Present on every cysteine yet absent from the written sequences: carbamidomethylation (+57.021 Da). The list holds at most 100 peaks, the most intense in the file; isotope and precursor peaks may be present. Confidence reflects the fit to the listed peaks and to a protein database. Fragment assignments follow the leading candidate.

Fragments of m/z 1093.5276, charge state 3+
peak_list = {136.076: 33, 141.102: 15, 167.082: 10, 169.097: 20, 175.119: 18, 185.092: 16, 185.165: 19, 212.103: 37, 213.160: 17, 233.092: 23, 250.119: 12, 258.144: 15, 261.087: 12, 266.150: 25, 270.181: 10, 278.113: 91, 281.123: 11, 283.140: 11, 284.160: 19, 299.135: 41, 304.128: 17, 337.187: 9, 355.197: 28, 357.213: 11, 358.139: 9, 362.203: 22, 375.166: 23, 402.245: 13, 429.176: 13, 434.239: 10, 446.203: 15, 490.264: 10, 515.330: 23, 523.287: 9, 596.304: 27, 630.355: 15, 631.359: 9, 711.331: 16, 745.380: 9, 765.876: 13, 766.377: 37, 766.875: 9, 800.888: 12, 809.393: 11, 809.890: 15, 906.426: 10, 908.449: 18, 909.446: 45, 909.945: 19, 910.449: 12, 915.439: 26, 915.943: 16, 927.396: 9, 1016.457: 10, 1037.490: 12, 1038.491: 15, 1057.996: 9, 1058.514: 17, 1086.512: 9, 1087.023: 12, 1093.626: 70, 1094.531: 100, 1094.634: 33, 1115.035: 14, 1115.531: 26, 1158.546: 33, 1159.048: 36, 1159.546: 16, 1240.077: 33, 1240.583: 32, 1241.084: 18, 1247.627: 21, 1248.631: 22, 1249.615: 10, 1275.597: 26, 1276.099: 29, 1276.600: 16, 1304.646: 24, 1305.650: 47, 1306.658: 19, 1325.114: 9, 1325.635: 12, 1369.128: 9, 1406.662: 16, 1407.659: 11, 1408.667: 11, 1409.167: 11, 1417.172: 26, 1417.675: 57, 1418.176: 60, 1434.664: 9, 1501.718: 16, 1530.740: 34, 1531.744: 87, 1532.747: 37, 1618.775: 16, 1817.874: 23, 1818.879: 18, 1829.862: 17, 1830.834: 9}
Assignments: 362.20 = y3 +SQK, 596.30 = y5 +SF, 711.33 = y6 +D, 927.40 = y8 +TD, 1406.66 = y12, 1817.87 = y16, 909.45 = y16²⁺, 1086.51 = y20²⁺, 1115.04 = y21²⁺ +G, 1158.55 = y22²⁺ +S, 1240.08 = y23²⁺ +Y, 1275.60 = y24²⁺ +A, 1417.17 = y27²⁺ +PSV, 278.11 = b2 +YN, 375.17 = b3 +P, 446.20 = b4 +A, 258.14 = y2-NH3, 261.09 = b2-NH3, 358.14 = b3-NH3, 429.18 = b4-NH3, 250.12 = a2, 212.10 = internal GGP, 266.15 = internal PAP, 283.14 = internal NPA, 284.16 = internal PSV, 299.14 = internal SGGP, 355.20 = internal APSV, 523.29 = internal PAPSVA, 136.08 = imm(Y), 909.95 = y16²⁺ iso1, 910.45 = y16²⁺ iso2, 1087.02 = y20²⁺ iso1, 1115.53 = y21²⁺ iso1, 1159.05 = y22²⁺ iso1, 1159.55 = y22²⁺ iso2, 1240.58 = y23²⁺ iso1, 1241.08 = y23²⁺ iso2, 1276.10 = y24²⁺ iso1, 1276.60 = y24²⁺ iso2, 1407.66 = y12 iso1, 1408.67 = y12 iso2, 1417.68 = y27²⁺ iso1, 1418.18 = y27²⁺ iso2, 1818.88 = y16 iso1
Call: YNPAPSVAYSGGPAEPASRPPWVTDDSFSQK
Certainty: 90%
Alternatives: none in contention
Formula: C147H212N38O48 | Species: Homo sapiens | Stretches of unproven order: Y1-N2, P5-V7, G12-E15, P16-R19, P20-V23, T24-D25, S27-F28, S29-K31

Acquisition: The sample comes from Homo sapiens. Sample details: clinical group: histologically normal; time: adult; material: heart; extract: SDS-PAGE gel protein fractionation; method: gel fractionation, LTQ Orbitrap Elite; fraction: 10. These are HCD spectra.